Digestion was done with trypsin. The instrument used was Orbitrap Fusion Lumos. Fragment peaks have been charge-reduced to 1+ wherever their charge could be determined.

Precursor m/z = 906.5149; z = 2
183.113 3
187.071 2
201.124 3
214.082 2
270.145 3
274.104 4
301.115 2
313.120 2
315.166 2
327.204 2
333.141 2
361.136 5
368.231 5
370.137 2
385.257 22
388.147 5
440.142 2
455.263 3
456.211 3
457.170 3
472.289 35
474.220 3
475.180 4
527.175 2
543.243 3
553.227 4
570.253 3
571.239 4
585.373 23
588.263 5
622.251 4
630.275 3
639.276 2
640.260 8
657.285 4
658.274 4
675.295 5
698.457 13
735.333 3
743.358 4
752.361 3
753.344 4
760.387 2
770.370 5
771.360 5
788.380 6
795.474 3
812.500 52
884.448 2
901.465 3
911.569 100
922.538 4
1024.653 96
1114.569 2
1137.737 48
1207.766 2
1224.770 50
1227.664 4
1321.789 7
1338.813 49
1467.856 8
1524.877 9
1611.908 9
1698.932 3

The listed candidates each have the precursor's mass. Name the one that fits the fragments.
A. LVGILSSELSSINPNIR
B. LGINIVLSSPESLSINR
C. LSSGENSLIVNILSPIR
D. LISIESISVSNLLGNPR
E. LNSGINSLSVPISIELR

The answer is C. b and y ion matches: 1 for A, 1 for B, 22 for C, 1 for D and 2 for E.

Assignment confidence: 99%
Assignments: 183.113 b2-H2O; 187.071 int(GE); 201.124 b2; 270.145 b3-H2O; 274.104 int(SGE); 301.115 int(GEN); 315.166 int(NSL); 327.204 int(IVN); 361.136 int(SSGE); 368.231 y3-NH3; 385.257 y3; 388.147 int(SGEN); 455.263 y4-NH3; 456.211 b5-H2O; 472.289 y4; 474.220 b5; 570.253 b6-H2O; 571.239 b6-NH3; 585.373 y5; 588.263 b6; 657.285 b7-H2O; 658.274 b7-NH3; 675.295 b7; 698.457 y6; 760.387 a8; 770.370 b8-H2O; 771.360 b8-NH3; 788.380 b8; 795.474 y7-NH3; 812.500 y7; 901.465 b9; 911.569 y8; 1024.653 y9; 1114.569 b11; 1137.737 y10; 1224.770 y11; 1227.664 b12; 1321.789 y12-NH3; 1338.813 y12; 1467.856 y13; 1524.877 y14; 1611.908 y15; 1698.932 y16